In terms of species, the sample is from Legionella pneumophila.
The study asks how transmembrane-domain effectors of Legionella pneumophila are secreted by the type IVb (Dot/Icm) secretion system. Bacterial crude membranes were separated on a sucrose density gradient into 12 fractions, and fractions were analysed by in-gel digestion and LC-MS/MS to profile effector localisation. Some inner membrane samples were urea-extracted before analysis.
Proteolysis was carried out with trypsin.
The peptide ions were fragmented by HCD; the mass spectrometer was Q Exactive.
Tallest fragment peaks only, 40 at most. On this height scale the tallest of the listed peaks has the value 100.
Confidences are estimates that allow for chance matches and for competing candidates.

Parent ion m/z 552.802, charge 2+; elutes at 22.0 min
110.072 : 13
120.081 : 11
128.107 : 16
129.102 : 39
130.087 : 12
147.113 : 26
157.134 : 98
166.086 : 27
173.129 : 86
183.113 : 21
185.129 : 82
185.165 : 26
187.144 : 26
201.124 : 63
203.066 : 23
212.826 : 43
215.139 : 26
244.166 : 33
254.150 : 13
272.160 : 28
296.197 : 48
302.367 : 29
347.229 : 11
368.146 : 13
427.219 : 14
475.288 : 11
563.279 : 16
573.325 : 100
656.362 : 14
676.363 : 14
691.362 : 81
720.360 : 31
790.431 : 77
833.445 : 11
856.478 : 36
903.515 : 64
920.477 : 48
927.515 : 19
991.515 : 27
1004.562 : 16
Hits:
1. IASLM[Oxidation]PSIEK 0.99
Formula: C48H85N11O16S
Calculated monoisotopic mass: 1103.5896 Da
Precursor neutral mass: 1103.589 Da
Stretches of unproven order: P6-E9
Assignments: 129.102 [y1-H2O], 130.087 [y1-NH3], 147.113 [y1], 157.134 [a2], 185.129 [b2], 244.166 [a3], 254.150 [b3-H2O], 272.160 [b3], 427.219 [internal PSIE], 573.325 [y5], 656.362 [y6-CH4SO], 720.360 [y6], 833.445 [y7], 856.478 [y8-CH4SO], 920.477 [y8], 927.515 [y9-CH4SO], 991.515 [y9]
Probably co-isolated: VTIVSEQSLK/2 at m/z 552.32, with 201.124 [b2], 347.229 [y3], 475.288 [y4], 691.362 [y6], 790.431 [y7], 903.515 [y8], 1004.562 [y9]